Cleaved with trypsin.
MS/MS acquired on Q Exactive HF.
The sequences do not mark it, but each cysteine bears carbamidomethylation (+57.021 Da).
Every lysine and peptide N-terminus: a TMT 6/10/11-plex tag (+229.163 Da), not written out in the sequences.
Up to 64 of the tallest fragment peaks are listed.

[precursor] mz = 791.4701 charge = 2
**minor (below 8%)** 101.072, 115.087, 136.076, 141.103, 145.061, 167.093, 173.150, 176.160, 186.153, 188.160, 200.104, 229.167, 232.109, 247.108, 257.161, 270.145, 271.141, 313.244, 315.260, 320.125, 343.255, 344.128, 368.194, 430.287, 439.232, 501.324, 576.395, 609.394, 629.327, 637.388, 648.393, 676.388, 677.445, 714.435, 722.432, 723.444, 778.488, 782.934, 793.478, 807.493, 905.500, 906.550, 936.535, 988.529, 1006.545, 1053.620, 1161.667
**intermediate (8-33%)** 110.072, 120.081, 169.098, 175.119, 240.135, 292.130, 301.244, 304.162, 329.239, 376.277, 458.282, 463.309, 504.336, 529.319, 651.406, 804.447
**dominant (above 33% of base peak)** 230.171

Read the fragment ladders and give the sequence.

The neutral mass calculated from the precursor m/z 791.4701 and charge 2+ is 1580.926 Da.

From a start of water plus a proton (19.018), the y ions read from the C-terminal end:
y1 376.277: +357.259 = K(+229.16)
y2 463.309: +87.032 = S
y3 576.395: +113.086 = L/I
y4 677.445: +101.050 = T
y5 778.488: +101.043 = T
y6 906.550: +128.062 = Q
y7 1053.620: +147.070 = F
Intact peptide (MH+) less the final y ion: 528.31 = a gap that fits L/I + W, after taking off the terminal +229.16 (order open)

The b ladder begins at 1.007 (a proton) and is read from the N-terminus:
b1 329.239: +328.232 = V with the terminal +229.16
b2 458.282: +129.043 = E
b3 529.319: +71.037 = A
b4 676.388: +147.069 = F
b5 804.447: +128.059 = Q
b6 905.500: +101.053 = T
b7 1006.545: +101.045 = T
MH+ less water exceeds the last b ion by 557.38, corresponding to an unassigned stretch

The matched peptide reads VEAFQTTISK and has a calculated mass of 1580.918 Da. The mass differences alone cannot distinguish L from I.

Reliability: very strong
Matched peaks: 230.171 is whole tag, 376.277 is y1, 120.081 is imm(F), 458.282 is b2, 529.319 is b3, 329.239 is b1, 301.244 is a1, 463.309 is y2, 804.447 is b5, 676.388 is b4, 430.287 is a2, 576.395 is y3, 905.500 is b6, 677.445 is y4, 101.072 is imm(Q), 988.529 is b7-H2O, 778.488 is y5, 501.324 is a3, 1006.545 is b7, 648.393 is a4, 1053.620 is y7, 906.550 is y6